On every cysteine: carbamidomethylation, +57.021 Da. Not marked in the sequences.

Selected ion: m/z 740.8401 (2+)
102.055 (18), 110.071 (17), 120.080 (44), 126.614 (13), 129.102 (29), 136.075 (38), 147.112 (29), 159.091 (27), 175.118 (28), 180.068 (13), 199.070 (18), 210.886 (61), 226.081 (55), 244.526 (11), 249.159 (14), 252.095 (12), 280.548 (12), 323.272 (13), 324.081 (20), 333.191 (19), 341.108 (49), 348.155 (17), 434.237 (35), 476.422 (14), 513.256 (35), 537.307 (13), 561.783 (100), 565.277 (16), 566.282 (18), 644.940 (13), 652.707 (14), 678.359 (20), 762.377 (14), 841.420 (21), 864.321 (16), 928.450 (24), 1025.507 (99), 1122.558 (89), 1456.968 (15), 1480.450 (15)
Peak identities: 147.112 = y1; 333.191 = y2; 434.237 = y3; 565.277 = y4; 678.359 = y5; 841.420 = y6; 928.450 = y7; 1025.507 = y8; 513.256 = y8 2+; 1122.558 = y9; 561.783 = y9 2+; 129.102 = y1-H2O; 226.081 = b2-H2O; 341.108 = b3-H2O; 102.055 = a1; 348.155 = PSY internal; 136.075 = imm. Y; 159.091 = imm. W
Sequences that fit:
- ENDPPSYIMTWK - very high
Elemental formula: C67H97N15O21S | Theoretical neutral mass: 1479.6704 Da | Backbone bonds with an ion: 9 of 11 | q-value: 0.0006

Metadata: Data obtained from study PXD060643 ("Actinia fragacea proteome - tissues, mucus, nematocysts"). The sample under study is from Actinia fragacea. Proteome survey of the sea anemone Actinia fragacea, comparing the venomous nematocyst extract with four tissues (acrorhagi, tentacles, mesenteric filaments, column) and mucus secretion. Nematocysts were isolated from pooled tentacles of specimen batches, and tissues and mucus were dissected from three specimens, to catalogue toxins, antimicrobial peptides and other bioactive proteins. Recorded for this sample: extract: SDT buffer protein extract, trypsin digest. Digestion of the proteins employed trypsin. The mass spectrometer was Q Exactive HF.